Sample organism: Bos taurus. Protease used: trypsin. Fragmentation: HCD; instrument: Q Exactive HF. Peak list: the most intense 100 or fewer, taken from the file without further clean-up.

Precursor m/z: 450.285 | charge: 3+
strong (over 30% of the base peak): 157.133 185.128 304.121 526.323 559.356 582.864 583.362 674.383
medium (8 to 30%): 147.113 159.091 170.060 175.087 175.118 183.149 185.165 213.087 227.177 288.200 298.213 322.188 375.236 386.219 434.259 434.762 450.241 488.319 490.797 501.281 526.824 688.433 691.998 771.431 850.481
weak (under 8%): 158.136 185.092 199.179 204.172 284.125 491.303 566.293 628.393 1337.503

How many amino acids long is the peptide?
It contains 12 residues.

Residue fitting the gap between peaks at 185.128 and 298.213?
The interval measures 113.085 and matches leucine or isoleucine (L/I), residue mass 113.084.

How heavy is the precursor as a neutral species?
(m/z − 1.00728) × 3 = 1347.833 Da.

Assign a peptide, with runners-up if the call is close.
ALLALPIRPQTR, probability 99%

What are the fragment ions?
175.12: y1, 501.28: y4, 434.26: y7 2+, 490.80: y8 2+, 526.32: y9 2+, 582.86: y10 2+, 185.13: b2, 298.21: b3, 386.22: y3-H2O, 850.48: y7-NH3, 157.13: a2, 199.18: internal LL-CO, 227.18: internal LL, 158.14: a2 isotope, 491.30: y8 2+ isotope, 526.82: y9 2+ isotope, 583.36: y10 2+ isotope
Likely co-fragmented peptide: GAPDAILSR/2 at m/z 450.25, with 375.24: y3, 488.32: y4, 559.36: y5, 674.38: y6, 771.43: y7